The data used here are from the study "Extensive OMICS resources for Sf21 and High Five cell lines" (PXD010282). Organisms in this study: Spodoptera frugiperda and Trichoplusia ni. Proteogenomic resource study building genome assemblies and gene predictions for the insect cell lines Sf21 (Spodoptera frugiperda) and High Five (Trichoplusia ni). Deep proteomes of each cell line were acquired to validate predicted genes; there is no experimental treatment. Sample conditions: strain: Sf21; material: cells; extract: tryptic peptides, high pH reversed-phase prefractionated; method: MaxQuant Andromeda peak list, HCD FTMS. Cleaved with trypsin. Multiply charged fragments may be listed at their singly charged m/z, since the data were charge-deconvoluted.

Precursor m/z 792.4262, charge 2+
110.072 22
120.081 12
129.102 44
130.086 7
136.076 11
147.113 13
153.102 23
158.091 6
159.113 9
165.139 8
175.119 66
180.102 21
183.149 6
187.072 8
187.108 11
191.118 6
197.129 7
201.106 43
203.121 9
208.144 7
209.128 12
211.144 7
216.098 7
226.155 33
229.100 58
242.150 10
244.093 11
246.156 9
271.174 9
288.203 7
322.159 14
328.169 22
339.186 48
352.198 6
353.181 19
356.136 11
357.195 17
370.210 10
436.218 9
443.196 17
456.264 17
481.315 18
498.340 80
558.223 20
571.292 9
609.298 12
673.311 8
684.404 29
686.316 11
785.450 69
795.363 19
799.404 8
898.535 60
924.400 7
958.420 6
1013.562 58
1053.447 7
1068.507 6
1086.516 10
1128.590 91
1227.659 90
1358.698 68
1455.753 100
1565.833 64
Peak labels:
- 1455.753: y13
- 1128.590: y10
- 1227.659: y11
- 498.340: y4
- 785.450: y7
- 1358.698: y12
- 175.119: y1
- 898.535: y8
- 1013.562: y9
- 229.100: internal PM
- 339.186: b3-H2O
- 201.106: internal PM-CO
- 226.155: b2
- 684.404: y6
- 328.169: internal PMV
- 558.223: internal PMVDD
- 481.315: y4-NH3
- 456.264: b4
- 443.196: internal PMVD
- 357.195: b3
- 209.128: b2-NH3
- 686.316: b6
- 1086.516: b10
- 271.174: y2-NH3
- 571.292: b5
- 799.404: b7
- 187.072: internal GE
- 211.144: internal PL
- 208.144: b2-H2O
- 288.203: y2
- 158.091: y1-NH3
- 183.149: internal PL-CO
- 1068.507: b10-H2O
Interpretation: KPMVDDITGEPLIR, near certain
PTMs: none
Calculated mass: 1582.8389 Da
Error: -0.7 ppm
Explained intensity: 72%
Cleavages seen: 11 of 13
Source protein: Adenylate kinase (LOC118272363, A0A2H1WLV9)
Taxon: Spodoptera frugiperda
Residues whose order the peaks leave open: G9-E10, P11-L12